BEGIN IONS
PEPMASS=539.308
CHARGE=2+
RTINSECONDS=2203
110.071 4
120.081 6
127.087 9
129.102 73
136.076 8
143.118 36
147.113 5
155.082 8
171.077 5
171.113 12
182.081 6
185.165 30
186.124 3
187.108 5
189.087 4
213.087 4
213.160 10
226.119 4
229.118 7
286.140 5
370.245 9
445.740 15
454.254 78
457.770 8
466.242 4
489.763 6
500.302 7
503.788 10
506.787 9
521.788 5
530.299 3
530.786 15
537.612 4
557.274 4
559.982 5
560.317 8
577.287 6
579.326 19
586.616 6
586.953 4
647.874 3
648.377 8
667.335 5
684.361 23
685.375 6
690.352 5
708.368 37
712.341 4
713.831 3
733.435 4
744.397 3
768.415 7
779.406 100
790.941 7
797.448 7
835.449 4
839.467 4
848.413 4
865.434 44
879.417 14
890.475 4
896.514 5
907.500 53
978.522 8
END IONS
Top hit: AVKAELRQY
Conf.: 0.99
PTMs: none | Elemental formula: C48H80N14O14 | Matched intensity: 48% | Bonds covered: 7 of 8 | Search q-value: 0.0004 | Protein: Serine/threonine-protein phosphatase 2A 65 kDa regulatory subunit A alpha isoform (PPP2R1A, P30153) | Residues: 161-169 | Protein's organism: Homo sapiens | Order not shown by the fragments: R7-Q8
Ion assignments:
136.076	immonium Y
143.118	a2
171.113	b2
182.081	y1
370.245	b4
445.740	y7-NH3(2+)
454.254	y7(2+)
466.242	y3
503.788	y8(2+)
530.299	parent-H2O(2+)
579.326	y4
690.352	y5-H2O
708.368	y5
779.406	y6
890.475	y7-NH3
907.500	y7

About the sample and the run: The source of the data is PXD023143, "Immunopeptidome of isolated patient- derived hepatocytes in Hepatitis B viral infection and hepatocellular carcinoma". The material is from Homo sapiens. The samples were not digested with a protease. For these measurements the instrument was Orbitrap Fusion Lumos and fragmentation was done by HCD.